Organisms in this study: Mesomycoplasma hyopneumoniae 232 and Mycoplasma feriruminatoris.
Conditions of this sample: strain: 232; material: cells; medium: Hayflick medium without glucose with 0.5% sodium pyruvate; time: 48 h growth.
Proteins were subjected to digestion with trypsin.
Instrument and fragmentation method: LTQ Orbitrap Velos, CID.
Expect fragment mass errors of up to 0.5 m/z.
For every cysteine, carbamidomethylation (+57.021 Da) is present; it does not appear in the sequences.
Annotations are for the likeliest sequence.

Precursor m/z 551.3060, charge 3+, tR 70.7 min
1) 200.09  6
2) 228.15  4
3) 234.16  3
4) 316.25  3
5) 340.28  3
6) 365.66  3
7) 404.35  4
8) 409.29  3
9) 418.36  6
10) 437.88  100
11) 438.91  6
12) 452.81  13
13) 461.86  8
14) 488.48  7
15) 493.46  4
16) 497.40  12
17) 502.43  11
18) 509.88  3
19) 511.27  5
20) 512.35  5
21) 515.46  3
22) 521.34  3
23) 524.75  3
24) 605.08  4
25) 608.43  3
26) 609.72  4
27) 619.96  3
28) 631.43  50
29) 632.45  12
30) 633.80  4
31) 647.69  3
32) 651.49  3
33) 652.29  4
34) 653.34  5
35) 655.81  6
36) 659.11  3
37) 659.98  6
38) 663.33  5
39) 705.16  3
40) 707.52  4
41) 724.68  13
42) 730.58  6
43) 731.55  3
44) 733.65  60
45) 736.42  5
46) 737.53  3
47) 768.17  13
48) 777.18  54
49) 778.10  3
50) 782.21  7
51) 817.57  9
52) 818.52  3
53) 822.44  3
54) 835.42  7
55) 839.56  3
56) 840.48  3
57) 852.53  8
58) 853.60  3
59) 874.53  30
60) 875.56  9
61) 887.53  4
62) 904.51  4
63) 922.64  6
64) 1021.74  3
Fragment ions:
* 234.16 = y2
* 631.43 = y6
* 730.58 = y7
* 817.57 = y8
* 619.96 = y13 2+
* 705.16 = y15 2+
* 733.65 = y16 2+
* 777.18 = y17 2+
* 608.43 = b7
* 707.52 = b8
* 835.42 = b10
* 922.64 = b11
* 461.86 = b11 2+
* 1021.74 = b12
* 724.68 = y16-H2O 2+
* 768.17 = y17-H2O 2+
* 904.51 = b11-H2O
* 452.81 = b11-H2O 2+
* 502.43 = b12-H2O 2+
* 632.45 = y6 13C
* 731.55 = y7 13C
* 818.52 = y8 13C
Top hit: VSGGLHGVGASVVNALSK
Confidence: 0.90
Modifications: none
Elemental formula: C71H122N22O23
Mass error: -5.5 ppm
Protein match: DNA topoisomerase (ATP-hydrolyzing) (gyrB, Q601D2)
Location: 110-127
Species: Mesomycoplasma hyopneumoniae
Order taken from the database: G4-L5, H6-G7, G9-A10, V13-L16, S17-K18